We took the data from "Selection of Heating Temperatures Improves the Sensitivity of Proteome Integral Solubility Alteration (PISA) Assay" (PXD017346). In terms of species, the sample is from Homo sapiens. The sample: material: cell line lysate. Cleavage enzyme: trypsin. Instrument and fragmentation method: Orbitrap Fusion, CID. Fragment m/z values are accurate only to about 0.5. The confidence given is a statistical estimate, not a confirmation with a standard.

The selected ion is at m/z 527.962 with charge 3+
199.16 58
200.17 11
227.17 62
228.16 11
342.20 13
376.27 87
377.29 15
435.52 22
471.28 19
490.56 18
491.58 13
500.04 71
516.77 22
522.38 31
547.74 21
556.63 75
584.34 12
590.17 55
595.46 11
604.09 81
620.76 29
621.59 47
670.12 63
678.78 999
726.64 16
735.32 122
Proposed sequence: ILDEIEEHNIK[TMT6plex] 99%
Elemental formula: C67[13C]4H117N16[15N]O23; Theoretical neutral mass: 1580.8613 Da; Explained intensity: 79%; Cleavages seen: 6 of 10; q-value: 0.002; Organism: Homo sapiens; Measured neutral mass: 1580.864 Da
Fragment matches:
199.16	a2+
227.17	b2+
342.20	b3+
376.27	y1+
377.29	y1+ isotope
435.52	y5++
500.04	y6++
584.34	b5+
604.09	b10++
620.76	y8++
678.78	y9++
735.32	y10++